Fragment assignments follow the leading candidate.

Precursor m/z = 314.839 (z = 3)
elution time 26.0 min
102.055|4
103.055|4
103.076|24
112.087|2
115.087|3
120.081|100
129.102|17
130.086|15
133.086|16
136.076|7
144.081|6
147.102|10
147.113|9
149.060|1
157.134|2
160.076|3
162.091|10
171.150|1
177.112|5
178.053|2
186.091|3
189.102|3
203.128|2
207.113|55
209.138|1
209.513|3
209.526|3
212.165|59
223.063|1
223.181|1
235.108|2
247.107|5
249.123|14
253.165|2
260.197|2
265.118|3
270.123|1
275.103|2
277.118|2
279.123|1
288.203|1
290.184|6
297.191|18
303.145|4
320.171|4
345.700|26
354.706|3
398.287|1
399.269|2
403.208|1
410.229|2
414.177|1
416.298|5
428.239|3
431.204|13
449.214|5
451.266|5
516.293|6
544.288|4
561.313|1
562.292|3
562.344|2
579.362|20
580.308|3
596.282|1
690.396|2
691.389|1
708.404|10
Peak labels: {"147.113": "y1", "260.197": "y2", "416.298": "y3", "579.362": "y4", "290.184": "y4^2", "708.404": "y5", "354.706": "y5^2", "428.239": "y6^2", "235.108": "b2", "129.102": "y1-H2O", "130.086": "y1-NH3", "398.287": "y3-H2O", "399.269": "y3-NH3", "690.396": "y5-H2O", "345.700": "y5-H2O^2", "207.113": "a2", "249.123": "internal FE-CO", "277.118": "internal FE", "320.171": "internal YR", "431.204": "internal EYR-H2O", "449.214": "internal EYR", "596.282": "internal FEYR", "102.055": "imm. E", "112.087": "imm. R-NH3", "120.081": "imm. F", "136.076": "imm. Y"}
Best hit: SFEYRLK (confident)
Modifications: none
Formula: C44H67N11O12
Theoretical neutral mass: 941.4971 Da
Explained intensity: 59%
Precursor neutral mass: 941.495 Da

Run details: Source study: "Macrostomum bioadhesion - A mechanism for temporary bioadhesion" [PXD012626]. In terms of species, the sample is from Macrostomum lignano. The sample: strain: DV1; material: adhesive footprints. Cleavage enzyme: trypsin. The mass spectrometer used was Q Exactive, with HCD as the fragmentation method.